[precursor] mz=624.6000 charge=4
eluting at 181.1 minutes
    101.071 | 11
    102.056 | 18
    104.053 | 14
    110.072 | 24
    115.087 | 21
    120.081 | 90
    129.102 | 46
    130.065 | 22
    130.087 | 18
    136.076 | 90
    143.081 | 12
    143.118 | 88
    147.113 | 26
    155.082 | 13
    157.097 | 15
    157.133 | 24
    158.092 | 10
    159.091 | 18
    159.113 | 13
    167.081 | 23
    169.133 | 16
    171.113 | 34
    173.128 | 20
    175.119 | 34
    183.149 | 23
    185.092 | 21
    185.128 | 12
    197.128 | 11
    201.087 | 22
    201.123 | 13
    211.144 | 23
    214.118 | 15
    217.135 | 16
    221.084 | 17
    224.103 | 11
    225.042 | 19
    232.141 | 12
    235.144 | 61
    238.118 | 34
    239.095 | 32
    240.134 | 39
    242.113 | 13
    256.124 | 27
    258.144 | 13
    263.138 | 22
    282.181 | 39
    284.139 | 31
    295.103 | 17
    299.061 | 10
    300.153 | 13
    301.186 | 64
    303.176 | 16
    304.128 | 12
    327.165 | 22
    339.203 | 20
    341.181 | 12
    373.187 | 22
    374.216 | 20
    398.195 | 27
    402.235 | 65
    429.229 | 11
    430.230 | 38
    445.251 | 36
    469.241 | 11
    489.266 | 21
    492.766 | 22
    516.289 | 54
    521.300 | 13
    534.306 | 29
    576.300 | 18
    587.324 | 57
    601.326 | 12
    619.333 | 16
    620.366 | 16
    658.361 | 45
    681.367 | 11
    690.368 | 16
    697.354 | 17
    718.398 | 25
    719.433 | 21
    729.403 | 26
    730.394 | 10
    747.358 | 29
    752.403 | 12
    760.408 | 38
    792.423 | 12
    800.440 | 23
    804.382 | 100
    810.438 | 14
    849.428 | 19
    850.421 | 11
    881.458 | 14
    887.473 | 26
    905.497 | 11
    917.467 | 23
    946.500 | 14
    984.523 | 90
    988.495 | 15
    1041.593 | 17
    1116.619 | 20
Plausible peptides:
  GLSVPNVHGALAPLAIPSAAAAAAAAGR at M+1 (55%)
  GLSVPN[Deamidated]VHGALAPLAIPSAAAAAAAAGR (35%)
Source protein: Polypyrimidine tract-binding protein 1 (PTBP1, P26599); Location: 324-351; Species: Homo sapiens; Precursor neutral mass: 2494.371 Da (M+1 peak)
Peak identities, taking the likeliest candidate:
mz,ion
175.12,y1
232.14,y2
303.18,y3
374.22,y4
445.25,y5
516.29,y6
587.32,y7
658.36,y8
729.40,y9
800.44,y10
887.47,y11
984.52,y12
492.77,y12^2+
171.11,b2
258.14,b3
1116.62,b12
158.09,y1-NH3
905.50,y21-H2O^2+
240.13,b3-H2O
339.20,b4-H2O
143.12,a2
214.12,int(AAA)
282.18,int(LAP)
327.17,int(PSAA)
469.24,int(PSAAAA)
110.07,imm(H)

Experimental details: Material from Homo sapiens was analysed. Sample details: material: peripheral blood mononuclear cells; treatment: inflammatory stimulation; extract: cytoplasmic protein fraction; method: Q Exactive, shotgun LC-MS/MS. Fragmentation by HCD.